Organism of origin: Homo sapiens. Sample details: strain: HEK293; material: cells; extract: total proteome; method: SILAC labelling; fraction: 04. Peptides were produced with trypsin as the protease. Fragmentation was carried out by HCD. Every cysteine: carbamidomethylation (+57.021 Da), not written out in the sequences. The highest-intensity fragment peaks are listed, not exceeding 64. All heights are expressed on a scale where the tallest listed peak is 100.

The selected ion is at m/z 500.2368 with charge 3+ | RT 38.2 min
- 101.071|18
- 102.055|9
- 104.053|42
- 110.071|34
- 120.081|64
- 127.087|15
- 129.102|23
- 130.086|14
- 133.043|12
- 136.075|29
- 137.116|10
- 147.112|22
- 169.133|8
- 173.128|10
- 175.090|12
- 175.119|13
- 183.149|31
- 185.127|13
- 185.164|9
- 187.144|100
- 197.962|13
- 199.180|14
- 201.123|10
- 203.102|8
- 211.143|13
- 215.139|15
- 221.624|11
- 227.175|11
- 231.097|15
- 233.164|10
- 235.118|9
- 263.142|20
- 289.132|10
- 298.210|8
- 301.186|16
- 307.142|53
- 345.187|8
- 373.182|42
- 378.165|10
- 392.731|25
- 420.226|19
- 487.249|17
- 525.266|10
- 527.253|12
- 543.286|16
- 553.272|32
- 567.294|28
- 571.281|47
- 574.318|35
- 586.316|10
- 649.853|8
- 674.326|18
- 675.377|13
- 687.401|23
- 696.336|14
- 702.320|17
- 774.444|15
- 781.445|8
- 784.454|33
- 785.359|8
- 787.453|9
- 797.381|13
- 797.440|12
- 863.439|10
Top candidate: RESPTMTEFLCK (99%)
PTMs: only the fixed ones
Intensity explained: 42%
Bonds covered: 8 of 11
Peaks accounted for:
ion	m/z
y1 +K	147.112
y2 +C	307.142
y3 +L	420.226
y4 +F	567.294
y5 +E	696.336
y6 +T	797.381
b3 +RES	373.182
b5 +PT	571.281
b6 +M	702.320
y1-H2O	129.102
y1-NH3	130.086
y2-H2O	289.132
b5-H2O	553.272
b7-H2O	785.359
a3	345.187
a5	543.286
a6	674.326
int TEF	378.165
immonium E	102.055
immonium M	104.053
immonium F	120.081
immonium C(cam)	133.043